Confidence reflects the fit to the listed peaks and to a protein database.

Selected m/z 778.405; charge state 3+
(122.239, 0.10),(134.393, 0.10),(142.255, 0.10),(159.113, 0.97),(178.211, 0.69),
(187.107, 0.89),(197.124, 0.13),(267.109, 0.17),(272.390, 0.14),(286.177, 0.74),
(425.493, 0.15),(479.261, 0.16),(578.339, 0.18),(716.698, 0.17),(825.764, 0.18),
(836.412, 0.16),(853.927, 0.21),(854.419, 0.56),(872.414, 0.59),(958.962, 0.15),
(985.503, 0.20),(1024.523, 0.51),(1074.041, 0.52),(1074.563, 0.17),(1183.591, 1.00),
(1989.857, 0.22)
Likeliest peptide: SVVLEVHEEKPTITQEHTEK (90%)
Modifications: none | Molecular formula: C101H165N27O36 | Theoretical neutral mass: 2332.1911 Da | Explained intensity: 67% | Bond coverage: 6 of 19 | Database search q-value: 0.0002 | Organism: Trichoplusia ni | Measured neutral mass: 2332.193 Da | Order not shown by the fragments: S1-V2, L4-V6, H7-K10, P11-T12, T14-K20
Peak labels: y7 = 872.414; y8 +I = 985.503; y10 +PT = 1183.591; y14²⁺ = 853.927; y17²⁺ +LEV = 1024.523; y18²⁺ +V = 1074.041; b2 +SV = 187.107; b3 +V = 286.177; y16-H2O²⁺ = 958.962; a2 = 159.113; internal HE = 267.109; internal LEVH = 479.261

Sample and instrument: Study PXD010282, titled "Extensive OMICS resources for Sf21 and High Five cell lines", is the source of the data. Species in the dataset: Spodoptera frugiperda and Trichoplusia ni. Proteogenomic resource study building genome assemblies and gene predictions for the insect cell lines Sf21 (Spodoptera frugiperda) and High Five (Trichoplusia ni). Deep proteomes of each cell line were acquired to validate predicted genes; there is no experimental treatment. Experimental condition: strain: High Five; material: cells; extract: tryptic peptides, high pH reversed-phase prefractionated; method: MaxQuant Andromeda peak list, HCD FTMS. Protease for the digest: trypsin. Processing: isotope clusters collapsed and converted to charge 1; other peaks left as measured.